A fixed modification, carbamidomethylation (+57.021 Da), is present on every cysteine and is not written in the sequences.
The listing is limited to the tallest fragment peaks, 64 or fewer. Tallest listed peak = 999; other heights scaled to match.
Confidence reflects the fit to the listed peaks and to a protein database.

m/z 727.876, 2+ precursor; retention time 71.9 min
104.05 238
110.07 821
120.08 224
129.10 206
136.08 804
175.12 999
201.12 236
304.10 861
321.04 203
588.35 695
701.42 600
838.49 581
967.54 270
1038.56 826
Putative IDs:
- MGDIAEHIAQLTR (99%)
Modifications: none | Formula: C61H103N19O20S | Share of listed intensity explained: 70% | Precursor neutral mass: 1453.737 Da | Residues the ladder does not order: M1-D3, H7-I8, A9-T12
Fragment assignments:
175.12 y1+
304.10 b3+
1038.56 y9+
110.07 imm(H)
588.35 y5+
838.49 y7+
967.54 y8+
104.05 imm(M)

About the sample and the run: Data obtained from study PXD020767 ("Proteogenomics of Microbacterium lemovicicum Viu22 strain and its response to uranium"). Origin (species): Microbacterium sp. LEw-1055. Experimental condition: strain: Viu22. Protease: trypsin. For these measurements the instrument was Q Exactive HF.